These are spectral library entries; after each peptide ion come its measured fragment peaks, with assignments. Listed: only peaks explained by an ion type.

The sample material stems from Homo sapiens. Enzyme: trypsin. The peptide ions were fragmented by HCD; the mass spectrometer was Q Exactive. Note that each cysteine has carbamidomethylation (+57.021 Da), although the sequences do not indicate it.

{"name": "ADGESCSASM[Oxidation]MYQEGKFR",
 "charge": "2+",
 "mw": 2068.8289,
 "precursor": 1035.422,
 "peaks": [[159.076, 2, "a_2"], [175.119, 28, "y_1"], [187.071, 19, "b_2"], [217.081, 2, "ES internal"], [244.093, 15, "b_3"], [248.069, 9, "SC internal"], [256.092, 2, "GES-H2O internal"], [274.104, 11, "GES internal"], [302.096, 6, "DGE internal"], [322.186, 26, "y_2"], [335.100, 2, "SCS internal"], [345.139, 8, "a_4"], [355.123, 8, "b_4-H2O"], [373.134, 15, "b_4"], [406.136, 2, "SCSA internal"], [434.132, 2, "GESC internal"], [442.154, 8, "b_5-H2O"], [450.280, 8, "y_3"], [460.163, 7, "b_5"], [507.302, 50, "y_4"], [592.199, 3, "a_6"], [602.182, 7, "b_6-H2O"], [620.196, 5, "b_6"], [636.344, 29, "y_5"], [689.215, 6, "b_7-H2O"], [693.822, 6, "y_12-CH4SO++"], [707.226, 5, "b_7"], [725.820, 6, "y_12++"], [747.374, 6, "y_6-NH3"], [760.252, 8, "b_8-H2O"], [764.403, 44, "y_6"], [773.838, 8, "y_13-CH4SO++"], [778.265, 5, "b_8"], [805.839, 15, "y_13++"], [817.356, 18, "y_14-CH4SO++"], [840.846, 2, "y_14-NH3++"], [847.284, 2, "b_9-H2O"], [849.354, 28, "y_14++"], [865.301, 2, "b_9"], [910.384, 23, "y_16-CH4SO++"], [927.466, 53, "y_7"], [933.381, 2, "y_16-H2O++"], [942.387, 33, "y_16++"], [967.903, 2, "y_17-CH4SO++"], [968.401, 3, "y_17-CH4SO++ 13C"], [999.897, 3, "y_17++"], [1003.418, 100, "p-CH4SO++"], [1012.328, 3, "b_10"], [1026.405, 16, "p-H2O++"], [1058.506, 47, "y_8"], [1141.541, 28, "y_9-CH4SO"], [1143.374, 2, "b_11"], [1187.532, 2, "y_9-H2O"], [1205.538, 24, "y_9"], [1228.575, 60, "y_10-CH4SO"], [1292.573, 53, "y_10"], [1299.609, 33, "y_11-CH4SO"], [1363.610, 29, "y_11"], [1386.646, 37, "y_12-CH4SO"], [1450.640, 39, "y_12"], [1546.673, 14, "y_13-CH4SO"], [1593.647, 2, "y_13-NH3"], [1610.672, 9, "y_13"], [1633.709, 11, "y_14-CH4SO"], [1697.689, 11, "y_14"]]}
Posterior probability: 99%

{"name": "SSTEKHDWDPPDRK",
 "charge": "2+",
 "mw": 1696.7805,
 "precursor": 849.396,
 "peaks": [[110.071, 1, "imm. H"], [129.102, 5, "y_1-H2O"], [231.097, 1, "TE internal"], [240.134, 3, "EK-H2O internal"], [258.108, 2, "b_3-H2O"], [258.144, 1, "EK internal"], [303.213, 5, "y_2"], [387.150, 3, "b_4-H2O"], [405.161, 2, "b_4"], [466.240, 3, "PPDR internal"], [515.292, 1, "y_4"], [533.254, 1, "b_5"], [554.198, 7, "HDWD internal"], [583.270, 2, "y_9++"], [594.334, 5, "y_5-H2O"], [595.318, 3, "y_5-NH3"], [612.344, 100, "y_5"], [647.318, 2, "y_10++"], [652.303, 10, "b_6-H2O"], [727.372, 1, "y_6"], [762.364, 1, "y_12++"], [767.335, 1, "b_7-H2O"], [776.343, 2, "b_13++"], [785.344, 12, "b_7"], [840.389, 4, "p-H2O++"], [913.453, 4, "y_7"], [971.418, 4, "b_8"], [1028.476, 5, "y_8"], [1068.435, 6, "b_9-H2O"], [1086.445, 65, "b_9"], [1165.536, 10, "y_9"], [1293.632, 1, "y_10"], [1395.584, 2, "b_12"]]}
Posterior probability: 99%